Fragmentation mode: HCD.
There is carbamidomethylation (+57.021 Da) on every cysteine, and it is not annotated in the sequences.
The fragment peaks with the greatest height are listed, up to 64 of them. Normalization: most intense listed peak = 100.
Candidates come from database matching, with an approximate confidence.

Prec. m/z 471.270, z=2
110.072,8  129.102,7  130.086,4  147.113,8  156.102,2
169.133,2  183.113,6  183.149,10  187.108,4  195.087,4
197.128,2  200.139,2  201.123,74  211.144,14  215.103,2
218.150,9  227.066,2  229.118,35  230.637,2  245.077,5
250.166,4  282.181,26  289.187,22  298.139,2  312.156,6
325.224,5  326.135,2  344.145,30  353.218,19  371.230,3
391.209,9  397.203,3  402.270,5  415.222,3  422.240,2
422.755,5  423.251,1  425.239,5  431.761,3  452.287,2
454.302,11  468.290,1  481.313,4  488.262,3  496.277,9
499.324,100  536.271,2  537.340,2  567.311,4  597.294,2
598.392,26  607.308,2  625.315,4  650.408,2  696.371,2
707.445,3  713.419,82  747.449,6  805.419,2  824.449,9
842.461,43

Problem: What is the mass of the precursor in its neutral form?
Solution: 940.525 Da, i.e. (m/z − 1.00728) × 2.

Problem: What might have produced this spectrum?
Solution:
1. VEDVPLAAK	99%

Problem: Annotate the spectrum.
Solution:
m/z 499.324: y5
m/z 713.419: y7
m/z 201.123: a2
m/z 842.461: y8
m/z 229.118: b2
m/z 344.145: b3
m/z 598.392: y6
m/z 282.181: PLA internal
m/z 289.187: y3
m/z 353.218: PLAA internal
m/z 211.144: PL internal
m/z 183.149: PL-CO internal
m/z 824.449: y8-H2O
m/z 218.150: y2
m/z 147.113: y1
m/z 129.102: y1-H2O
m/z 312.156: DVP internal
m/z 402.270: y4
m/z 245.077: ED internal
m/z 425.239: DVPL internal
m/z 187.108: DV-CO internal
m/z 130.086: y1-NH3
m/z 250.166: y5 2+
m/z 326.135: b3-H2O
m/z 227.066: ED-H2O internal
m/z 215.103: DV internal
m/z 197.128: VP internal
m/z 169.133: VP-CO internal
m/z 200.139: y2-H2O

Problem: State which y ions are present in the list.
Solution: y1, y2, y3, y4, y5, y6, y7 and y8.

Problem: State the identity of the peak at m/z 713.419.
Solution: That's y7 at m/z 713.419, in other words the last 7 residues (DVPLAAK), charge 1+.

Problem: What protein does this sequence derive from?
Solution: Transcription initiation factor TFIID subunit 7-like (TAF7L, Q5H9L4), residues 144 to 152.